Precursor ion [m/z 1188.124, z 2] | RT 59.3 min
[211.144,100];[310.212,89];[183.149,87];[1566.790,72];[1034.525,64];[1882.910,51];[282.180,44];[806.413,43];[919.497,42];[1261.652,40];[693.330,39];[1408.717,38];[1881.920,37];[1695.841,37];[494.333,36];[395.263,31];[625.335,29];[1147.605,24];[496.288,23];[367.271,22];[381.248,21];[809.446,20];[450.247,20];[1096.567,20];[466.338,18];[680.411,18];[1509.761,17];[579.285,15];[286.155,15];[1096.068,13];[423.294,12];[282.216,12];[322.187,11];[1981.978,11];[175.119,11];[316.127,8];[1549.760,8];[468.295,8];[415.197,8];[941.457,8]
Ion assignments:
175.119 y1 +R
322.187 y2 +F
450.247 y3 +Q
579.285 y4 +E
693.330 y5 +N
806.413 y6 +L
919.497 y7 +I
1034.525 y8 +D
1147.605 y9 +I
1261.652 y10 +N
1408.717 y11 +F
1509.761 y12 +T
1566.790 y13 +G
1695.841 y14 +E
1881.920 y15 +W
941.457 y15++
1096.068 y18++ +PIV
282.180 b3 +LAP
395.263 b4 +I
494.333 b5 +V
680.411 b6 +W
809.446 b7 +E
1549.760 y13-NH3
367.271 a4
466.338 a5
183.149 PI-CO internal
211.144 PI internal
286.155 VW internal
310.212 PIV internal
316.127 WE internal
381.248 APIV internal
415.197 VWE internal
496.288 PIVW internal
625.335 PIVWE internal
1096.567 y18++ isotope
1882.910 y15 isotope
Candidate: LAPIVWEGTFNIDILNEQFR, 0.99
Modified residues: none | Monoisotopic mass: 2374.2321 Da | Matched intensity: 96% | Precursor neutral mass: 2374.233 Da

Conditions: Sampled organism(s): Homo sapiens. Tandem mass spectra were obtained by HCD.